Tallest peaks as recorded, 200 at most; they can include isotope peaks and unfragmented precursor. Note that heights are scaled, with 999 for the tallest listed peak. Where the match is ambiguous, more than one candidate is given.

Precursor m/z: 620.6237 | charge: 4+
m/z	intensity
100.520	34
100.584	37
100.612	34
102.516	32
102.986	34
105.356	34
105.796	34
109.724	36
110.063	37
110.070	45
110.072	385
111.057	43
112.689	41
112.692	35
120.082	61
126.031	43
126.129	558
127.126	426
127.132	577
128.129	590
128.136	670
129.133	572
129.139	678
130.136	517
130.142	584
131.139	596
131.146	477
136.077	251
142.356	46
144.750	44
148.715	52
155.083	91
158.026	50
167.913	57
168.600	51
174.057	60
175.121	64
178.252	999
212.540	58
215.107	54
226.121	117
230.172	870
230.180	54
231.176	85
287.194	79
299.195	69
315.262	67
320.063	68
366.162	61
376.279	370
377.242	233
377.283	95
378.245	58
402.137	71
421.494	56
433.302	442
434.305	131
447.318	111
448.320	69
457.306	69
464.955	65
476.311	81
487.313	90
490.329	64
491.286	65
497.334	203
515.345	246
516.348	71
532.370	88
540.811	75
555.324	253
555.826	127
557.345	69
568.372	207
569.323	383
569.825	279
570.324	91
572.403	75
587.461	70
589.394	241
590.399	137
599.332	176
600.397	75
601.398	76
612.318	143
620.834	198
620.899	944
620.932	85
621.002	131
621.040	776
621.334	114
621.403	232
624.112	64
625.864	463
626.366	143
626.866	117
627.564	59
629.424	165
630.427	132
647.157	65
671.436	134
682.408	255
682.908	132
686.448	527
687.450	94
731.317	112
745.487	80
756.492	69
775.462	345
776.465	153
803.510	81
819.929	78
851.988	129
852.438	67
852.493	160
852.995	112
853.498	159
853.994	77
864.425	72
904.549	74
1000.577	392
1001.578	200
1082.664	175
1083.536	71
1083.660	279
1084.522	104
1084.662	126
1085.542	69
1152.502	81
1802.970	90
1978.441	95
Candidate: [+229.1629]-LATPYPQHIIIYGPPGVGK[+229.1629] (near certain, 99%)
PTMs: a TMT 6/10/11-plex tag on the N-terminus and a TMT 6/10/11-plex tag on K19 | Molecular formula: C113[13C]8H189N25[15N]2O28 | Precursor error: +10.2 ppm | Protein: endopeptidase La (Dhaf_4930, B8G0I8) | Measured neutral mass: 2478.466 Da
Ions assigned: 376.28 y_1, 433.30 y_2, 532.37 y_3, 589.39 y_4, 686.45 y_5, 515.35 b_3, 775.46 b_5, 1000.58 b_7, 569.32 b_8++, 625.86 b_9++, 682.41 b_10++, 497.33 b_3-H2O, 315.26 a_1, 110.07 H immonium, 136.08 Y immonium, 230.17 whole tag, 126.13 reporter ion, 127.13 reporter ion, 127.13 reporter ion, 128.13 reporter ion, 128.14 reporter ion, 129.13 reporter ion, 129.14 reporter ion, 130.14 reporter ion, 130.14 reporter ion, 131.14 reporter ion, 131.15 reporter ion, 231.18 whole tag isotope, 377.28 y_1 isotope, 434.31 y_2 isotope, 516.35 b_3 isotope, 569.83 b_8++ isotope, 570.32 b_8++ 2nd isotope, 590.40 y_4 isotope, 626.37 b_9++ isotope, 626.87 b_9++ 2nd isotope, 682.91 b_10++ isotope, 687.45 y_5 isotope, 776.47 b_5 isotope, 1001.58 b_7 isotope

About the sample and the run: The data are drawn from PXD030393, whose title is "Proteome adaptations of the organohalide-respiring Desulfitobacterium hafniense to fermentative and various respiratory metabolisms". The sample was prepared from Desulfitobacterium hafniense DCB-2. Sample details: strain: DCB-2; material: cells; extract: OFF-Gel peptide fraction; fraction: 12. Enzyme: trypsin. These are HCD spectra acquired on Orbitrap Fusion Lumos.